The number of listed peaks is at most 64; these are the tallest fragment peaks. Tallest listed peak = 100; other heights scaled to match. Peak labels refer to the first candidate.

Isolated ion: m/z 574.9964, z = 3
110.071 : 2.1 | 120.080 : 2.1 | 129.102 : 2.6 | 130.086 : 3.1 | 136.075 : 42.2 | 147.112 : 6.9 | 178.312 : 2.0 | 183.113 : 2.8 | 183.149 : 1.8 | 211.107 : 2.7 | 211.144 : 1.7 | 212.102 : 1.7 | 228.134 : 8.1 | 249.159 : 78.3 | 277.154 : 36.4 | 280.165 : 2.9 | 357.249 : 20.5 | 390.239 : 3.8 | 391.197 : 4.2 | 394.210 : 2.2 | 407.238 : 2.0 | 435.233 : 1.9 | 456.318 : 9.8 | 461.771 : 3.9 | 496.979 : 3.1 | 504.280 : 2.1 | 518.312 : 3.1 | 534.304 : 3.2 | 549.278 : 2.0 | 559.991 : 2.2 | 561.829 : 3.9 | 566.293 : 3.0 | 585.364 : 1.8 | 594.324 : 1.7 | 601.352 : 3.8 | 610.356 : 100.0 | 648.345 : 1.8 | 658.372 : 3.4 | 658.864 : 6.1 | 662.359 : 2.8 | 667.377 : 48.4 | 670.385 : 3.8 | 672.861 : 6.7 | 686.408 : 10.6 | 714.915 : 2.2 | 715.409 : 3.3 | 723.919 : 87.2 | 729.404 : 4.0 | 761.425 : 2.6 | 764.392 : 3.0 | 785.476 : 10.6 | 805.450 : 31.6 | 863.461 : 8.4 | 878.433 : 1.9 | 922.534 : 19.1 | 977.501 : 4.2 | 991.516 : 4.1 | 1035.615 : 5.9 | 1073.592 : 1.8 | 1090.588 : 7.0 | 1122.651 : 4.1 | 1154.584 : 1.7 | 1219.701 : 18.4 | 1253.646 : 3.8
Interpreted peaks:
mz,ion
147.112,y_1
357.249,y_3
456.318,y_4
585.364,y_5
686.408,y_6
785.476,y_7
922.534,y_8
461.771,y_8 2+
1035.615,y_9
518.312,y_9 2+
1122.651,y_10
561.829,y_10 2+
1219.701,y_11
610.356,y_11 2+
667.377,y_12 2+
723.919,y_13 2+
805.450,y_14 2+
277.154,b_2
390.239,b_3
504.280,b_4
129.102,y_1-H2O
130.086,y_1-NH3
601.352,y_11-H2O 2+
658.372,y_12-H2O 2+
658.864,y_12-NH3 2+
714.915,y_13-H2O 2+
715.409,y_13-NH3 2+
249.159,a_2
183.149,int. PI-CO
211.144,int. PI
212.102,int. NP
228.134,int. LN
391.197,int. YLN
435.233,int. PSLH
534.304,int. PSLHV
110.071,imm. H
136.075,imm. Y
First choice: LYLNPSLHVTEVPIK
Reliability: very strong, 99%
Mass error: -2.5 ppm
Share of listed intensity explained: 87%
Backbone bonds with an ion: 13 of 14
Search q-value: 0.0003
Measured neutral mass: 1721.967 Da
Order not fixed by the main ion series: P13-I14

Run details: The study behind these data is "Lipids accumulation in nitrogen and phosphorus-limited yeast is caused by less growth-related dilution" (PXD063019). Species listed for the study: Yarrowia lipolytica and Rhodotorula toruloides. Enzymatic digestion was performed using trypsin. The peptide ions were fragmented by HCD.